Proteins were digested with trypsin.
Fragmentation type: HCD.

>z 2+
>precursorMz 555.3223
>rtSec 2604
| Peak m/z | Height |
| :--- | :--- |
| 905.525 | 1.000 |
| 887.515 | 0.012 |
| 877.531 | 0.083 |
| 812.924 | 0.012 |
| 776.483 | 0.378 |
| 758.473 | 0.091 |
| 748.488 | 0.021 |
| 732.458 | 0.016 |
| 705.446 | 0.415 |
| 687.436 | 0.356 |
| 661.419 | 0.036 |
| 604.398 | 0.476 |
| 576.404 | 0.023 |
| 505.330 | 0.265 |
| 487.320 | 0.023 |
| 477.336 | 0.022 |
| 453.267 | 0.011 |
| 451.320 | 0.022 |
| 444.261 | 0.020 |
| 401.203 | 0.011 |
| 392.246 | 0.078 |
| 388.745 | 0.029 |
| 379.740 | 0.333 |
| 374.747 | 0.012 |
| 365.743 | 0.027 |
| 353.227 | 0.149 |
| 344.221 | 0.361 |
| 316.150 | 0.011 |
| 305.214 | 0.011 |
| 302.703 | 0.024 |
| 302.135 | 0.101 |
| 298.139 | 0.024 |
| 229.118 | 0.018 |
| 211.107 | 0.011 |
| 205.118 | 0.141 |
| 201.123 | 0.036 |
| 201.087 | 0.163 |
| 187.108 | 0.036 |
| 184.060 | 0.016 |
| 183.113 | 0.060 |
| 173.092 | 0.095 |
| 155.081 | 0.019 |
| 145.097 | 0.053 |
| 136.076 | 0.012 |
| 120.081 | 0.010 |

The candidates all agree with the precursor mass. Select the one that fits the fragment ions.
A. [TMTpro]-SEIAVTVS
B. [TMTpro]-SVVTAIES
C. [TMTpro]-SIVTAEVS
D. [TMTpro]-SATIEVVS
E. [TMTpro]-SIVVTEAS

[TMTpro]-SIVTAEVS, listed as C.

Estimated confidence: 99%
Peak labels: y2 at 205.12, b1 at 392.25, b2 at 505.33, b3 at 604.40, b4 at 705.45, b5 at 776.48, b6 at 905.53, y2-H2O at 187.11, y3-H2O at 316.15, b2-H2O at 487.32, b4-H2O at 687.44, b5-H2O at 758.47, b6-H2O at 887.52, a2 at 477.34, a3 at 576.40, a5 at 748.49, a6 at 877.53, int(TA-CO) at 145.10, int(TA-H2O) at 155.08, int(TA) at 173.09, int(VT-H2O) at 183.11, int(AE) at 201.09, int(VT) at 201.12, int(EV-H2O) at 211.11, int(EV) at 229.12, int(TAE) at 302.14, int(VTAE) at 401.20, cleaved tag at 305.21